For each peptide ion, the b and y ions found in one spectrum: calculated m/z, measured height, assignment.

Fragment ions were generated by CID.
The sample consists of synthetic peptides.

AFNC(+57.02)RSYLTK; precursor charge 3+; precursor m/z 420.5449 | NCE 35
-----
[124.584, 1] (y2++)
[147.113, 2] (y1)
[181.126, 1] (y3++)
[219.113, 39] (b2)
[248.160, 2] (y2)
[262.658, 1] (y4++)
[306.174, 1] (y5++)
[325.147, 4] (b5++)
[333.156, 3] (b3)
[361.245, 8] (y3)
[368.663, 2] (b6++)
[384.224, 6] (y6++)
[450.195, 2] (b7++)
[493.186, 2] (b4)
[506.737, 2] (b8++)
[524.308, 4] (y4)
[557.261, 3] (b9++)
[594.795, 100] (y9++)
[611.340, 5] (y5)
[649.287, 1] (b5)
[736.320, 1] (b6)
[767.441, 1] (y6)
[899.383, 1] (b7)
[927.472, 1] (y7)
[1012.467, 1] (b8)
[1041.515, 1] (y8)
-----

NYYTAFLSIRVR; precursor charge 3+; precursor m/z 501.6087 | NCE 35
-----
[175.119, 1] (y1)
[272.190, 1] (y4++)
[274.187, 1] (y2)
[278.114, 8] (b2)
[315.706, 2] (y5++)
[372.248, 1] (y6++)
[430.288, 1] (y3)
[441.177, 3] (b3)
[445.782, 3] (y7++)
[481.301, 5] (y8++)
[531.825, 11] (y9++)
[542.225, 1] (b4)
[543.373, 1] (y4)
[613.356, 100] (y10++)
[630.405, 1] (y5)
[694.888, 4] (y11++)
[743.489, 1] (y6)
[760.330, 1] (b6)
[873.414, 1] (b7)
[890.557, 1] (y7)
[960.446, 1] (b8)
-----

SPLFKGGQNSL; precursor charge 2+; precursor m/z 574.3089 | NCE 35
-----
[185.092, 11] (b2)
[219.134, 14] (y2)
[287.173, 1] (b5++)
[298.176, 45] (b3)
[333.177, 10] (y3)
[408.224, 8] (b8++)
[425.725, 1] (y8++)
[445.245, 77] (b4)
[461.235, 7] (y4)
[465.246, 16] (b9++)
[482.267, 50] (y9++)
[508.762, 91] (b10++)
[518.257, 9] (y5)
[530.793, 39] (y10++)
[630.361, 4] (b6)
[687.382, 11] (b7)
[703.373, 74] (y7)
[815.441, 39] (b8)
[850.442, 100] (y8)
[929.484, 28] (b9)
[963.526, 49] (y9)
[1016.516, 8] (b10)
[1060.579, 1] (y10)
-----

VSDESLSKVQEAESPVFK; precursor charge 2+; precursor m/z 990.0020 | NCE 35
-----
[294.181, 10] (y2)
[302.135, 1] (b3)
[393.250, 4] (y3)
[431.177, 7] (b4)
[473.248, 2] (b9++)
[490.302, 53] (y4)
[517.761, 1] (y9++)
[518.209, 4] (b5)
[537.277, 1] (b10++)
[567.295, 2] (y10++)
[577.334, 60] (y5)
[631.293, 15] (b6)
[631.343, 15] (y11++)
[637.317, 2] (b12++)
[674.859, 6] (y12++)
[706.377, 21] (y6)
[718.325, 8] (b7)
[731.401, 9] (y13++)
[745.354, 4] (b14++)
[774.917, 37] (y14++)
[777.414, 51] (y7)
[839.438, 56] (y15++)
[843.415, 8] (b16++)
[846.420, 17] (b8)
[896.952, 24] (y16++)
[906.457, 39] (y8)
[916.949, 5] (b17++)
[940.468, 18] (y17++)
[945.489, 60] (b9)
[1034.515, 61] (y9)
[1073.547, 23] (b10)
[1133.584, 100] (y10)
[1202.590, 29] (b11)
[1261.679, 42] (y11)
[1273.627, 13] (b12)
[1348.711, 74] (y12)
[1402.670, 39] (b13)
[1461.795, 12] (y13)
[1489.702, 29] (b14)
[1548.827, 8] (y14)
[1586.754, 1] (b15)
[1677.869, 1] (y15)
[1685.823, 16] (b16)
[1792.896, 1] (y16)
[1832.891, 5] (b17)
-----

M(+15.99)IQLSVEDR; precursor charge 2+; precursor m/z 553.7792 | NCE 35
-----
[175.119, 3] (y1)
[261.127, 21] (b2)
[290.146, 10] (y2)
[303.148, 1] (y5++)
[389.185, 43] (b3)
[419.188, 28] (y3)
[423.719, 4] (y7++)
[480.261, 2] (y8++)
[502.269, 38] (b4)
[518.257, 25] (y4)
[589.301, 12] (b5)
[605.289, 79] (y5)
[688.370, 5] (b6)
[718.373, 65] (y6)
[817.412, 7] (b7)
[846.432, 100] (y7)
[932.439, 3] (b8)
[959.516, 2] (y8)
-----

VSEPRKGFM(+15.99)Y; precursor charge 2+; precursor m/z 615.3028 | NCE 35
-----
[182.081, 6] (y1)
[187.108, 1] (b2)
[285.156, 2] (b5++)
[316.150, 3] (b3)
[329.117, 8] (y2)
[331.154, 1] (y5++)
[349.203, 1] (b6++)
[409.205, 2] (y6++)
[413.203, 2] (b4)
[451.248, 7] (b8++)
[457.731, 85] (y7++)
[476.185, 6] (y3)
[522.253, 17] (y8++)
[524.766, 100] (b9++)
[533.206, 5] (y4)
[565.769, 70] (y9++)
[569.304, 21] (b5)
[661.301, 8] (y5)
[697.399, 12] (b6)
[754.421, 6] (b7)
[817.403, 3] (y6)
[901.489, 20] (b8)
[914.455, 37] (y7)
[1043.498, 6] (y8)
[1048.524, 6] (b9)
[1130.530, 4] (y9)
-----

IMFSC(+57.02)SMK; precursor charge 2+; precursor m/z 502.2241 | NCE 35
-----
[147.113, 1] (y1)
[245.132, 22] (b2)
[263.112, 1] (y4++)
[278.153, 1] (y2)
[365.185, 2] (y3)
[380.162, 4] (y6++)
[392.200, 3] (b3)
[445.682, 4] (y7++)
[525.216, 2] (y4)
[612.248, 12] (y5)
[639.263, 1] (b5)
[726.295, 3] (b6)
[759.316, 100] (y6)
[857.335, 3] (b7)
[890.357, 7] (y7)
-----